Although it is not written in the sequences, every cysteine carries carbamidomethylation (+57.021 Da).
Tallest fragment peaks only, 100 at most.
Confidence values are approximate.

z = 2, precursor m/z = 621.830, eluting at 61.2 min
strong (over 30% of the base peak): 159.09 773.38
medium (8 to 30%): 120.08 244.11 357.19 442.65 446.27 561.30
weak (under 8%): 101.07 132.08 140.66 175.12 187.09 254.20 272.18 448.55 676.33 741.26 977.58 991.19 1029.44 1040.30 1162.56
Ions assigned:
imm W	159.09
y1	175.12
int(GW)	244.11
b3	357.19
y4	446.27
y5	561.30
y6	676.33
y7	773.38
Possible sequences:
#1 LGWLPDDSALR (secure, 99%)
Modified residues: none | Intensity explained: 72% | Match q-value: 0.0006 | Protein match: Uncharacterized protein (HMPREF9195_00787, A0AA87NUZ9) | Observed mass: 1241.645 Da

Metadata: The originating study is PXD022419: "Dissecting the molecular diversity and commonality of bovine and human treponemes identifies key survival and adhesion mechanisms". Sample details: material: cell pellet. Digestion was done with trypsin. Which instrument? Q Exactive.